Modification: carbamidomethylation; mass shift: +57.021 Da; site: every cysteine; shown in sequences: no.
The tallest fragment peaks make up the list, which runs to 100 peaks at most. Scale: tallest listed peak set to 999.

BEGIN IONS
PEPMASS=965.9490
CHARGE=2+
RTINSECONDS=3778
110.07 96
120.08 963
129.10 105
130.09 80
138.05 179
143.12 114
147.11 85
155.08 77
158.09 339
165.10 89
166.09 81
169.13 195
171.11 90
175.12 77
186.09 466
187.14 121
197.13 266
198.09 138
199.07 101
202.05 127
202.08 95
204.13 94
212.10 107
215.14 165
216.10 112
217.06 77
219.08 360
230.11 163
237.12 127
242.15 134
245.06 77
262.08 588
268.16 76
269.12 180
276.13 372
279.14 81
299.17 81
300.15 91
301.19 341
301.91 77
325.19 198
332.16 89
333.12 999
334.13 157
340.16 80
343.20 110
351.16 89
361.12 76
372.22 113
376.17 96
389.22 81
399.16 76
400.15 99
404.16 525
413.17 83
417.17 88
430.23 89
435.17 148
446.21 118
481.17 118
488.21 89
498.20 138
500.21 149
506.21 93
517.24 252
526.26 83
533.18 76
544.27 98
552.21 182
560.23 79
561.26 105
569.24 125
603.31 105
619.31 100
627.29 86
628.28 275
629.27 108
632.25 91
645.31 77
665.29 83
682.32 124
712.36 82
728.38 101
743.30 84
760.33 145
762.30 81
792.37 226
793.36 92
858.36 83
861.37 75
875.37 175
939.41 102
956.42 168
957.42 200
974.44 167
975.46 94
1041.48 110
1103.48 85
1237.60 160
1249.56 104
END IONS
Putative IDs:
  LTQSNSEDVFQLAM(+15.99)NAF	very high, 99%
Mods: oxidation on M14
Molecular formula: C83H127N21O30S
Error: +2.9 ppm
Share of listed intensity explained: 38%
Bonds covered: 12 of 16
Cleavage: one end was not made by the enzyme
Stretches of unproven order: L1-T2, S6-D8, F10-Q11
Peak identities: imm F = 120.08 | y1 = 166.09 | a2 = 187.14 | b2-H2O = 197.13 | b2 = 215.14 | y2 = 237.12 | b3-H2O = 325.19 | LAM(+15.99) internal = 332.16 | AM(+15.99)N internal = 333.12 | b3 = 343.20 | y3 = 351.16 | FQL internal = 389.22 | AM(+15.99)NA internal = 404.16 | QSNS internal = 417.17 | b4 = 430.23 | LAM(+15.99)N internal = 446.21 | y4-NH3 = 481.17 | y4 = 498.20 | b5-H2O = 526.26 | b5 = 544.27 | y5-NH3 = 552.21 | y5 = 569.24 | y6-NH3 = 665.29 | y6 = 682.32 | b8 = 875.37 | b9-H2O = 956.42 | parent-NH3++ = 957.42 | b9 = 974.44 | b11 = 1249.56

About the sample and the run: The protease used was trypsin. Run on Q Exactive, fragmented with HCD.